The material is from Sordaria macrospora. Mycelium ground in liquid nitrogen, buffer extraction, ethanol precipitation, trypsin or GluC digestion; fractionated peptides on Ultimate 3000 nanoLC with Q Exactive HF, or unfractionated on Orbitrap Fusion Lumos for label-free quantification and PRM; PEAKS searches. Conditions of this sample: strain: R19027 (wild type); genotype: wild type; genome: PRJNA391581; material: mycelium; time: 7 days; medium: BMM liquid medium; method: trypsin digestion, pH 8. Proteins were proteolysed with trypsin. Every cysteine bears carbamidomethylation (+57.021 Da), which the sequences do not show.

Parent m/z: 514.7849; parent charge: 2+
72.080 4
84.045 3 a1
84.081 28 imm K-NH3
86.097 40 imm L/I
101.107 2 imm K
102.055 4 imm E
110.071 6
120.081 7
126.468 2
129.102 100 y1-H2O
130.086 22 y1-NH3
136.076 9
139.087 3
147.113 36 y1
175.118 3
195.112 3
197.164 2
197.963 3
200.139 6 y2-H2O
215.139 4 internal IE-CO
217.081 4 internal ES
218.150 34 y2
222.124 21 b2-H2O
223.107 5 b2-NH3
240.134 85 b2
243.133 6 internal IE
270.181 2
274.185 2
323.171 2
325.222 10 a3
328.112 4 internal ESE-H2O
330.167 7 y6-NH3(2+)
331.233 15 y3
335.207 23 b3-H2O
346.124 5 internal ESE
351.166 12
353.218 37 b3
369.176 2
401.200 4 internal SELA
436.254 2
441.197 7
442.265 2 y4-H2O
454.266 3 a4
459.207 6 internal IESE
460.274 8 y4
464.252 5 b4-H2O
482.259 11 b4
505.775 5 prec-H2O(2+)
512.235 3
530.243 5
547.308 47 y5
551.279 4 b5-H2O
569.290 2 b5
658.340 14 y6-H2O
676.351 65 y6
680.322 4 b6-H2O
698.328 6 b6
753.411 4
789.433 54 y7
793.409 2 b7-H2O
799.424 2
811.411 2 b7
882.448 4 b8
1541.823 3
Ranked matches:
1) (pyro)-QKIESELAK [confident, 99%]
Mods: cyclisation to pyroglutamate on the N-terminus | Monoisotopic mass: 1027.5550 Da | Precursor mass error: +0.3 ppm | Intensity explained: 89% | Backbone bonds with an ion: 7 of 8 | From protein: 14-3-3 domain-containing protein (SMACR_00625, A0A8S8ZRF9) | Residues: 86-94 | Protein's organism: Sordaria macrospora | Observed mass: 1027.555 Da